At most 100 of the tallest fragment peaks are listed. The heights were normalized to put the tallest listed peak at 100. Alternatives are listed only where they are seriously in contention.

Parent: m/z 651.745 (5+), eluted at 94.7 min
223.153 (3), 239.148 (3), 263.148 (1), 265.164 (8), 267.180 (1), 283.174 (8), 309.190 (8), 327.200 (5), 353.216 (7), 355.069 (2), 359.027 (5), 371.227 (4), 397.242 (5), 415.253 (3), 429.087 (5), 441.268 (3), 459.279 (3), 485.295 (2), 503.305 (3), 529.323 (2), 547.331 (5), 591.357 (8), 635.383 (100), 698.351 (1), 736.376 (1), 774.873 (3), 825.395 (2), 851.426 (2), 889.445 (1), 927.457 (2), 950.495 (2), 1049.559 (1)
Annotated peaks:
- 774.873: y14++
- 825.395: y15++
- 889.445: y16++
- 698.351: y19+++
- 851.426: b8
- 950.495: b9
- 1049.559: b10
Putative peptide: ALTGHLEEVVLAMLKTPAQFDADELRGAMK - low
Neutral mass: 3253.689 Da

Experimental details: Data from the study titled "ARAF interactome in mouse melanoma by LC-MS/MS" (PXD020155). Derived from Mus musculus. Recorded for this sample: strain: NRAS-mutated mouse melanoma cells; material: cultured melanoma cells; medium: HAM F-12 with 10% fetal bovine serum; extract: anti-ARAF immunoprecipitation, on-bead tryptic digest. The digest was prepared with trypsin. Which instrument and fragmentation? Q Exactive HF-X and HCD.